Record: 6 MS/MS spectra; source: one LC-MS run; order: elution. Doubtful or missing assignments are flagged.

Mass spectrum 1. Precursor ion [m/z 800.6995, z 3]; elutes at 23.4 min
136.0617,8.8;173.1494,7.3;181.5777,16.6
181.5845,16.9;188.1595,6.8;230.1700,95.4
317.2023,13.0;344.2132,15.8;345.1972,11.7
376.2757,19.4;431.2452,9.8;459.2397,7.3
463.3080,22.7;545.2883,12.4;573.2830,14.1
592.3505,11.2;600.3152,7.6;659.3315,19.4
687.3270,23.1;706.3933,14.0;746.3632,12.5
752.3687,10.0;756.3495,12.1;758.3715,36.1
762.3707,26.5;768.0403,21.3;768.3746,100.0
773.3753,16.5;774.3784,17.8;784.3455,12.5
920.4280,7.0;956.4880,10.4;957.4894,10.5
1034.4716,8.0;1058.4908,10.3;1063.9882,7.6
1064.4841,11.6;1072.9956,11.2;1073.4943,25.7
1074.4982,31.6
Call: [TMT6plex]-SNNNSSSNS[Phospho]SRSYNESK[TMT6plex] [moderate]; [TMT6plex]-SNNNSSSNSS[Phospho]RSYNESK[TMT6plex] [very low]
The site of the modification is ambiguous.
Interpreted peaks (first sequence): y1 376.2757 | y2 463.3080 | y3 592.3505 | y4 706.3933 | y6 956.4880 | y8 2+ 600.3152 | y11 2+ 784.3455 | b1 317.2023 | b2 431.2452 | b3 545.2883 | b4 659.3315 | b5 746.3632 | b7 920.4280 | b8 1034.4716 | p-H3PO4 3+ 768.0403 | intact tag 230.1700 | y6 isotope 957.4894

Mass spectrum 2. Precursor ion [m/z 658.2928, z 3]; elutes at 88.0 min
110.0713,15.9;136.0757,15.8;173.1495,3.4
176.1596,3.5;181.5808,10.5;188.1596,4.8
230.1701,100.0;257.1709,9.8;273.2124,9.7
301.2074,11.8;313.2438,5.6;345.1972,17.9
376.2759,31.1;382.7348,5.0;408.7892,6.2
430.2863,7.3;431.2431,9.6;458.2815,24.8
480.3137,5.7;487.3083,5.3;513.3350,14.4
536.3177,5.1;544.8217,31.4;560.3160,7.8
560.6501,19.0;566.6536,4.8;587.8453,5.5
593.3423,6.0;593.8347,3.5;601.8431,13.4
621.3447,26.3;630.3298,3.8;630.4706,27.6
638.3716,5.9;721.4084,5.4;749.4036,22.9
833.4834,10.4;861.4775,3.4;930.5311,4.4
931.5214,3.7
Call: [TMT6plex]-DIYQPS[Phospho]S[Phospho]S[Phospho]LHK[TMT6plex] [high]
Interpreted peaks: y1 376.2759 | y2 513.3350 | y2 2+ 257.1709 | b1 345.1972 | b2 458.2815 | b3 621.3447 | b4 749.4036 | a2 430.2863 | a4 721.4084 | H immonium 110.0713 | Y immonium 136.0757 | intact tag 230.1701

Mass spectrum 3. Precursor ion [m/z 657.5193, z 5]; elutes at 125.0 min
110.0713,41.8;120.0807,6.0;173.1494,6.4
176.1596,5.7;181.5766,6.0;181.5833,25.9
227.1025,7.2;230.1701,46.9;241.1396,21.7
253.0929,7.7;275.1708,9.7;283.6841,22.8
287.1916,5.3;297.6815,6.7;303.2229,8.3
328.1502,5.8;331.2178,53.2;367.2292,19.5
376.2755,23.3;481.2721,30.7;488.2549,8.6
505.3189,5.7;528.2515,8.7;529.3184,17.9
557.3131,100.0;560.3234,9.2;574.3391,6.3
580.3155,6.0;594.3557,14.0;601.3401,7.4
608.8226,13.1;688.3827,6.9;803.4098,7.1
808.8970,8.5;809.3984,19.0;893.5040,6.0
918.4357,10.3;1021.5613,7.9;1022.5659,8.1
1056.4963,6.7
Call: [TMT6plex]-HNIIGEQHLDDDLLSSIHDDNS[Phospho]EK[TMT6plex] via the M+1 peak [very high]
Interpreted peaks: y1 376.2755 | y2 505.3189 | b1 367.2292 | b2 481.2721 | b2 2+ 241.1396 | b3 594.3557 | b3 2+ 297.6815 | b6 893.5040 | b7 1021.5613 | b12 2+ 808.8970 | y3-H3PO4 574.3391 | y3-NH3 2+ 328.1502 | y4-H3PO4 688.3827 | y5-H3PO4 803.4098 | y6-H3PO4 918.4357 | y7-H3PO4 2+ 528.2515 | H immonium 110.0713 | intact tag 230.1701 | b12 2+ isotope 809.3984 | b7 isotope 1022.5659

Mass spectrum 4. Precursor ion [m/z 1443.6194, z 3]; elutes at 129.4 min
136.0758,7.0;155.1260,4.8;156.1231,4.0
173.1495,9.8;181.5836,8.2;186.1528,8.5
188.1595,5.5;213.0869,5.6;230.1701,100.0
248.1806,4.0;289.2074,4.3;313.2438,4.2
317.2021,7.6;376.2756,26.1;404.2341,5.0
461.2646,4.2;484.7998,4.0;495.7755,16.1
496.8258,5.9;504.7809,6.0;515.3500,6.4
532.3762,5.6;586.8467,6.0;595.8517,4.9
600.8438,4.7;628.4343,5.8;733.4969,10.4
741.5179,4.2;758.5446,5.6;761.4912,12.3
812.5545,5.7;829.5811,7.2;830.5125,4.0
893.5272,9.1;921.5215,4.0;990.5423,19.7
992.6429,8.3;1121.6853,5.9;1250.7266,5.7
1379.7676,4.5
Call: [TMT6plex]-SSK[TMT6plex]C[Carbamidomethyl]S[Phospho]PLYS[Phospho]EDDT[Phospho]EIES[Phospho]NEEEEYALIRK[TMT6plex] [low]; [TMT6plex]-SSK[TMT6plex]C[Carbamidomethyl]S[Phospho]PLY[Phospho]S[Phospho]EDDTEIES[Phospho]NEEEEYALIRK[TMT6plex] [very low]; [TMT6plex]-SSK[TMT6plex]C[Carbamidomethyl]S[Phospho]PLY[Phospho]S[Phospho]EDDT[Phospho]EIESNEEEEYALIRK[TMT6plex] [very low]; [TMT6plex]-SSK[TMT6plex]C[Carbamidomethyl]S[Phospho]PLY[Phospho]SEDDT[Phospho]EIES[Phospho]NEEEEYALIRK[TMT6plex] [very low]
The site of the modification is ambiguous.
Interpreted peaks (first sequence): y1 376.2756 | y2 532.3762 | y4 758.5446 | y5 829.5811 | y6 992.6429 | y6 2+ 496.8258 | y7 1121.6853 | y8 1250.7266 | y9 1379.7676 | b1 317.2021 | b2 404.2341 | b3 761.4912 | b4 921.5215 | b4 2+ 461.2646 | y2-NH3 515.3500 | y3-NH3 628.4343 | y4-NH3 741.5179 | y5-NH3 812.5545 | b5-H3PO4 990.5423 | b5-H3PO4 2+ 495.7755 | b7-H3PO4 2+ 600.8438 | a1 289.2074 | a3 733.4969 | a4 893.5272 | Y immonium 136.0758 | intact tag 230.1701

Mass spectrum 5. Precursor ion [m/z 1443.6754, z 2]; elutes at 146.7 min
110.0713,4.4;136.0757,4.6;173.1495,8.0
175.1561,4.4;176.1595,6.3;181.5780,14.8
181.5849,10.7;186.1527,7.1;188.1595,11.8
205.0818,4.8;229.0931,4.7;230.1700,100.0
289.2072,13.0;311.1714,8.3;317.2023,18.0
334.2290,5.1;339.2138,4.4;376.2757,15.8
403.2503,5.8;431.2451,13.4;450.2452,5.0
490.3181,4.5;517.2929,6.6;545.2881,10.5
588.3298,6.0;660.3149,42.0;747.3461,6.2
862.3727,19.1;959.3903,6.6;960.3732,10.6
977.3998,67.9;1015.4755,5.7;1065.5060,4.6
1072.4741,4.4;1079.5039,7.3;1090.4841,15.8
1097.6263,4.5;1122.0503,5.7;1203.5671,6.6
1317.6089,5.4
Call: [TMT6plex]-SNNDSDDILNNMERLS[Phospho]QIVITGE [high]
Interpreted peaks: y2 205.0818 | b1 317.2023 | b2 431.2451 | b3 545.2881 | b4 660.3149 | b5 747.3461 | b6 862.3727 | b7 977.3998 | b8 1090.4841 | b9 1203.5671 | b10 1317.6089 | y10-H3PO4 1097.6263 | b7-H2O 959.3903 | b7-NH3 960.3732 | b8-H2O 1072.4741 | b16-H3PO4 2+ 1015.4755 | b17-H3PO4 2+ 1079.5039 | a1 289.2072 | a2 403.2503 | a3 517.2929 | int. NN 229.0931 | intact tag 230.1700

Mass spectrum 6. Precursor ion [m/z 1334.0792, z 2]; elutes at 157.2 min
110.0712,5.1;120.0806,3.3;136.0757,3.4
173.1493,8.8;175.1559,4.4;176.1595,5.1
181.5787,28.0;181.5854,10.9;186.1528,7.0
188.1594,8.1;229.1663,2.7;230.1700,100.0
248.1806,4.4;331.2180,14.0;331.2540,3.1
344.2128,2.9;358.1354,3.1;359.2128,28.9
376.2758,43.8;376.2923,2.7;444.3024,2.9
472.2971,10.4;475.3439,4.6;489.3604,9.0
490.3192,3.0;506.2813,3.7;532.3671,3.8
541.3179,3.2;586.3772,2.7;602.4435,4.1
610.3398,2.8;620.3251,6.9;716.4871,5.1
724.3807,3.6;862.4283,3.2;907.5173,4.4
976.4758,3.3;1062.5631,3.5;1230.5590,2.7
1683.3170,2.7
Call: [TMT6plex]-ELS[Phospho]S[Phospho]NS[Phospho]S[Phospho]NILNENNLIK[TMT6plex] [moderate]
Interpreted peaks: y1 376.2758 | y2 489.3604 | y3 602.4435 | y4 716.4871 | b1 359.2128 | b2 472.2971 | b3-H3PO4 541.3179 | a1 331.2180 | a2 444.3024 | int. NEN 358.1354 | intact tag 230.1700

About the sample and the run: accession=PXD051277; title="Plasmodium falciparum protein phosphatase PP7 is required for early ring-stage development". Organism: Plasmodium falciparum 3D7. The proteins underwent trypsin digestion. Run on Orbitrap Eclipse, fragmented with HCD.